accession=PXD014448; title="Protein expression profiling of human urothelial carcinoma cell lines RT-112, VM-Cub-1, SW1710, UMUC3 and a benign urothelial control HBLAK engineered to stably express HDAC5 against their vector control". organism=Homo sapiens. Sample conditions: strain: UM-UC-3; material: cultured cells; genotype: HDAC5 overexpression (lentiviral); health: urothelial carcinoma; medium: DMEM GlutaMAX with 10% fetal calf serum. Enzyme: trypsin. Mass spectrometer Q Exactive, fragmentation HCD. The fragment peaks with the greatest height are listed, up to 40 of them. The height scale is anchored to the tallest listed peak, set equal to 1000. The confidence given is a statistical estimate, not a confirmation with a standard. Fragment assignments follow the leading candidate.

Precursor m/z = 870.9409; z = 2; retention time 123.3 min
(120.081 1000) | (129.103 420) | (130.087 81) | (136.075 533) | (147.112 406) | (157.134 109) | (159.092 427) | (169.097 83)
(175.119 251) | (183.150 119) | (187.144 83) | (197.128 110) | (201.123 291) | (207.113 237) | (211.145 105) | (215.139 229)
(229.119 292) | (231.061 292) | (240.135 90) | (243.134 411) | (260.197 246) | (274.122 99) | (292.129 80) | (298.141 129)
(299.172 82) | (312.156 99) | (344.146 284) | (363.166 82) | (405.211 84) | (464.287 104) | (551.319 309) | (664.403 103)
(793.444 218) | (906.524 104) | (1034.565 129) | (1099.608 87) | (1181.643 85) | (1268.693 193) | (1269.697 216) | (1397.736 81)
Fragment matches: 120.081 [immonium F], 129.103 [y1-H2O], 243.134 [internal-LE], 147.112 [y1], 551.319 [y5], 229.119 [internal-DL], 231.061 [b2], 201.123 [internal-IS], 344.146 [b3], 260.197 [y2], 215.139 [internal-LE-CO], 793.444 [y7], 1269.697 [y11 13C], 1268.693 [y11], 906.524 [y8], 464.287 [y4], 664.403 [y6], 1181.643 [y10], 405.211 [internal-ISGF], 363.166 [internal-SFQ], 130.087 [y1-NH3], 1397.736 [y12], 292.129 [internal-SGF]
Interpretation: DDLESFQLEISGFLK
Probability: 99%
Mods: none
Monoisotopic mass: 1739.8618 Da
Mass error: +3.1 ppm
Intensity explained: 67%
Source protein: Protein FAM98B (FAM98B, Q52LJ0)
Taxon: Homo sapiens
Order not fixed by the main ion series: F6-Q7, G12-F13